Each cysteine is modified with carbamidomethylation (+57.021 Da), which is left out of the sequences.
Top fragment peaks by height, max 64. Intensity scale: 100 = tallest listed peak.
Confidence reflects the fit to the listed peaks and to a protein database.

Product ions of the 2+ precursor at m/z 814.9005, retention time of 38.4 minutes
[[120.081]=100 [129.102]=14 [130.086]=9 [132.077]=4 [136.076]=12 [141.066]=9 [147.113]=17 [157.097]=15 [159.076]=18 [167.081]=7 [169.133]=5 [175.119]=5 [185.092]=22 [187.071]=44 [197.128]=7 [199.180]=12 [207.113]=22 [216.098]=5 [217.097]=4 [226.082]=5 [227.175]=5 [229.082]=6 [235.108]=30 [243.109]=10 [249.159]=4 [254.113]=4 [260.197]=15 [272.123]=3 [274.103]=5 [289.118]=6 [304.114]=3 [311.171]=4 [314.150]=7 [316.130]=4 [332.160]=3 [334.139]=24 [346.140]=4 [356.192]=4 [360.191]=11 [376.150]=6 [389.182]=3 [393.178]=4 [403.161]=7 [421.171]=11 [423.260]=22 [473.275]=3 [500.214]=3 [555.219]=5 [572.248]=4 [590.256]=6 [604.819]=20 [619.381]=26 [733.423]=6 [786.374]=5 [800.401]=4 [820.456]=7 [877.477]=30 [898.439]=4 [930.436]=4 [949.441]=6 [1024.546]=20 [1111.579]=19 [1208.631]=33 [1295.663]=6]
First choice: GEFSPSFGSNPVYLK
Match confidence: 99%
Modified residues: none
Molecular formula: C76H109N17O23
Error: -1.1 ppm
Explained intensity: 84%
Bond coverage: 12 of 14
Taxon: Aliivibrio salmonicida
Observed mass: 1627.786 Da
Order not shown by the fragments: G1-E2, P11-V12
Peak annotations:
  120.081 imm(F)
  129.102 y1-H2O+
  130.086 y1-NH3+
  136.076 imm(Y)
  147.113 y1+
  157.097 SP-CO internal
  159.076 a2+
  167.081 SP-H2O internal
  169.133 PV-CO internal
  185.092 SP internal
  187.071 b2+
  197.128 PV internal
  207.113 FS-CO internal
  217.097 FS-H2O internal
  235.108 FS internal
  254.113 SPS-H2O internal
  260.197 y2+
  272.123 SPS internal
  311.171 NPV internal
  314.150 FSP-H2O internal
  316.130 b3-H2O+
  332.160 FSP internal
  334.139 b3+
  360.191 PVY internal
  389.182 PSFG internal
  393.178 a4+
  403.161 b4-H2O+
  421.171 b4+
  423.260 y3+
  473.275 PVYL internal
  500.214 b5-H2O+
  590.256 PSFGSN internal
  604.819 y11++
  619.381 y5+
  733.423 y6+
  820.456 y7+
  877.477 y8+
  1024.546 y9+
  1111.579 y10+
  1208.631 y11+
  1295.663 y12+

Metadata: The sample was taken from Aliivibrio salmonicida LFI1238. Sample details: strain: LFI1238; medium: minimal medium with 1% beta-chitin as sole carbon source; time: mid-exponential phase. Protease used: trypsin. Fragmentation by HCD; spectra measured on Q Exactive.